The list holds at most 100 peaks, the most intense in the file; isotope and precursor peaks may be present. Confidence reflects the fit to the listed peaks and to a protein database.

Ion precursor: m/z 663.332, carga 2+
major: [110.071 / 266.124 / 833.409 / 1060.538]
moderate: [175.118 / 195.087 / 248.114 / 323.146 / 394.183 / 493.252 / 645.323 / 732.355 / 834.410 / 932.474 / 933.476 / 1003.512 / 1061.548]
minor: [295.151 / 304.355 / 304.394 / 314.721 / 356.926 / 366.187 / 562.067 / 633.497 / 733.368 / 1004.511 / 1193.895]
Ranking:
1. AGHGAVTSP(+15.99)QTQR	70%
2. something unlisted	30%
Precursor neutral mass: 1324.649 Da
Peak labels: imm. H at 110.071, y1 at 175.118, int. GH at 195.087, b3-H2O at 248.114, b3 at 266.124, a4 at 295.151, b4 at 323.146, a5 at 366.187, b5 at 394.183, b6 at 493.252, y5 at 645.323, y6 at 732.355, y7 at 833.409, y7 iso1 at 834.410, y8 at 932.474, y8 iso1 at 933.476, y9 at 1003.512, y9 iso1 at 1004.511, y10 at 1060.538, y10 iso1 at 1061.548

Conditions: The analysed material came from Prorocentrum donghaiense. Metaproteomic comparison of field-collected cells of the bloom-forming marine dinoflagellate Prorocentrum donghaiense at non-bloom, mid-bloom and late-bloom stages, asking how high biomass growth is sustained under low CO2 and inorganic nutrients. The deposited runs appear to be high-pH fractions of peptide samples. The sample: material: cells (field phytoplankton); setting: coastal sea, dinoflagellate bloom area; extract: tryptic peptides, high-pH reversed-phase fraction. The peptides come from proteins digested with trypsin. Acquisition details: instrument Q Exactive HF, fragmentation HCD.